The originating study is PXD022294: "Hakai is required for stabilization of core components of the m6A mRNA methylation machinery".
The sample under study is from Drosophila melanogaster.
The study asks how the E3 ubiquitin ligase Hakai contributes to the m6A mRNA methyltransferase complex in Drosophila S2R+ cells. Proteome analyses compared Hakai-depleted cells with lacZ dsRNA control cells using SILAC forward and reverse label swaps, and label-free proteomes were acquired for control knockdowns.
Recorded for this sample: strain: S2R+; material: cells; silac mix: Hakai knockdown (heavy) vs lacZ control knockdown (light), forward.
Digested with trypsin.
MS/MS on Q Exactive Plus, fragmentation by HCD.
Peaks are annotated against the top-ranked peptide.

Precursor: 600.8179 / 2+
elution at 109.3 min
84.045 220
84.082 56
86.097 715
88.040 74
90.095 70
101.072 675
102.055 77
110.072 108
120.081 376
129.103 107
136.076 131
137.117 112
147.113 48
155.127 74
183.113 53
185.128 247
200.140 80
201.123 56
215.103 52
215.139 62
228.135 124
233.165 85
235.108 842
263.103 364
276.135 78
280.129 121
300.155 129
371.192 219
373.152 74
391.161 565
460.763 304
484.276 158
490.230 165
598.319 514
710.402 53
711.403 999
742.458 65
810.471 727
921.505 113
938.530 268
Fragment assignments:
| m/z | ion |
|---|---|
| 84.045 | immonium Q-NH3 |
| 86.097 | immonium L/I |
| 88.040 | a1 |
| 101.072 | immonium Q |
| 120.081 | immonium F |
| 185.128 | y1 |
| 200.140 | int(QV-CO) |
| 228.135 | int(QV) |
| 235.108 | a2 |
| 263.103 | b2 |
| 276.135 | int(FQ) |
| 300.155 | y2 |
| 371.192 | y3 |
| 373.152 | b3-H2O |
| 391.161 | b3 |
| 460.763 | y8-H2O²⁺ |
| 484.276 | y4 |
| 490.230 | b4 |
| 598.319 | y5 |
| 711.403 | y6 |
| 810.471 | y7 |
| 921.505 | y8-NH3 |
| 938.530 | y8 |
Assignment: DFQVLNLADR[Label:13C(6)15N(4)] (99%)
Modifications: a heavy SILAC label on R10; Calculated monoisotopic mass: 1199.6174 Da; Matched intensity: 86%; Cleavages seen: 8 of 9; Neutral mass: 1199.621 Da